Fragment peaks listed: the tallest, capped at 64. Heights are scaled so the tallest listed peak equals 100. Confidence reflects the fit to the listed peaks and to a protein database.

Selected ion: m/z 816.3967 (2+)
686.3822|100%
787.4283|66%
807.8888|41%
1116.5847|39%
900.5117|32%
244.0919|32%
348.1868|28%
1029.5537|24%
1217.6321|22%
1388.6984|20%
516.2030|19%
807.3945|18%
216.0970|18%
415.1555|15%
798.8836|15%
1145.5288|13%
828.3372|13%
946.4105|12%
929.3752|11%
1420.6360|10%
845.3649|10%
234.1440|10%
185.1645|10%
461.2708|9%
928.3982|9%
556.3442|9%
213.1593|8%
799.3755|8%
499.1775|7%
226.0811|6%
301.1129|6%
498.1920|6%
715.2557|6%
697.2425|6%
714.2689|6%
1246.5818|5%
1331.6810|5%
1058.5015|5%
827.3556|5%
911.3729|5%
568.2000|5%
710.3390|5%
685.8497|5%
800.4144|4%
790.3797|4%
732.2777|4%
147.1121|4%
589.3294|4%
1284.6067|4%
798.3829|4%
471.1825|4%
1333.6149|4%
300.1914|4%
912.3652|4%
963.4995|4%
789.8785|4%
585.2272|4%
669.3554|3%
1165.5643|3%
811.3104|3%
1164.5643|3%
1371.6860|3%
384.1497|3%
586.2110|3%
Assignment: NEGNTSEITPQINSK
Certainty: near certain
Other possibilities: none close
Modified residues: none
Calculated monoisotopic mass: 1630.7798 Da
Matched intensity: 80%
Cleavages seen: 13 of 14
Neutral mass: 1630.779 Da
Order not fixed by the main ion series: N1-E2
Identified fragments:
686.3822|100% y6
787.4283|66% y7
807.8888|41% parent-NH3++
1116.5847|39% y10
900.5117|32% y8
244.0919|32% b2
348.1868|28% y3
1029.5537|24% y9
1217.6321|22% y11
1388.6984|20% y13
516.2030|19% b5
807.3945|18% parent-H2O++
216.0970|18% a2
415.1555|15% b4
798.8836|15% none
1145.5288|13% none
828.3372|13% b8-NH3
946.4105|12% b9
929.3752|11% b9-NH3
1420.6360|10% none
845.3649|10% b8
234.1440|10% y2
185.1645|10% none
461.2708|9% y4
928.3982|9% b9-H2O
556.3442|9% none
213.1593|8% none
799.3755|8% none
499.1775|7% b5-NH3
226.0811|6% b2-H2O
301.1129|6% b3
498.1920|6% b5-H2O
715.2557|6% b7-NH3
697.2425|6% none
714.2689|6% b7-H2O
1246.5818|5% none
1331.6810|5% y12
1058.5015|5% none
827.3556|5% b8-H2O
911.3729|5% none
568.2000|5% none
710.3390|5% none
685.8497|5% y13-H2O++
800.4144|4% none
790.3797|4% none
732.2777|4% b7
147.1121|4% y1
589.3294|4% y5
1284.6067|4% b12
798.3829|4% none
471.1825|4% none
1333.6149|4% none
300.1914|4% none
912.3652|4% none
963.4995|4% none
789.8785|4% none
585.2272|4% b6-H2O
669.3554|3% y6-NH3
1165.5643|3% none
811.3104|3% none
1164.5643|3% none
1371.6860|3% none
384.1497|3% none
586.2110|3% b6-NH3

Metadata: Recorded for this sample: run type: standard. Fragmentation was carried out by HCD. Source: synthetic peptides.